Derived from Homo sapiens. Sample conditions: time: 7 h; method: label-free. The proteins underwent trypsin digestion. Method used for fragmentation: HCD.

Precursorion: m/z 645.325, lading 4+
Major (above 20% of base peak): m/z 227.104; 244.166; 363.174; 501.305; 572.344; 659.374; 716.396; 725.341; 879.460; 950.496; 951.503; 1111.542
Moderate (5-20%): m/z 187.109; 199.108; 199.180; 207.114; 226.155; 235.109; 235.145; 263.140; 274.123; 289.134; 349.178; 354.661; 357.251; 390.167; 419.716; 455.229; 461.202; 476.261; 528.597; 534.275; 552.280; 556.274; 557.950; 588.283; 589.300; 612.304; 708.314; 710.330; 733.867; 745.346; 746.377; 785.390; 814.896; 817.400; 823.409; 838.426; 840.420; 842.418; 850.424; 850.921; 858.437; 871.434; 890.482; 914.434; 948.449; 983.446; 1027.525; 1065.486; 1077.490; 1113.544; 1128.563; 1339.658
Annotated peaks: 244.166 -> y2 +PK | 357.251 -> y3 +L | 501.305 -> y5 +GS | 572.344 -> y6 +A | 659.374 -> y7 +S | 716.396 -> y8 +G | 879.460 -> y9 +Y | 950.496 -> y10 +A | 1339.658 -> y13 +PEY | 817.400 -> y22+++ | 588.283 -> b5 | 725.341 -> b6 +H | 363.174 -> b6++ | 838.426 -> b7 +L | 419.716 -> b7++ | 951.503 -> b8 +L | 476.261 -> b8++ | 1111.542 -> b9 +C[Carbamidomethyl] | 556.274 -> b9++ | 814.896 -> b13++ | 850.424 -> b14++ +A | 226.155 -> y2-H2O | 708.314 -> b6-NH3 | 354.661 -> b6-NH3++ | 199.108 -> int. PE-CO | 207.114 -> int. YA-CO | 227.104 -> int. PE | 235.109 -> int. YA | 274.123 -> int. IC[Carbamidomethyl] | 289.134 -> int. C[Carbamidomethyl]K | 390.167 -> int. PEY | 461.202 -> int. PEYA | 850.921 -> b14++ isotope
Peptide: KGEIC[Carbamidomethyl]HLLC[Carbamidomethyl]KPEYAYGSAGSLPK
Probability: 0.99
Competing matches: -
Share of listed intensity explained: 68%
Species: Homo sapiens
Stretches of unproven order: G2-C5, P11-Y13, G19-S20, P22-K23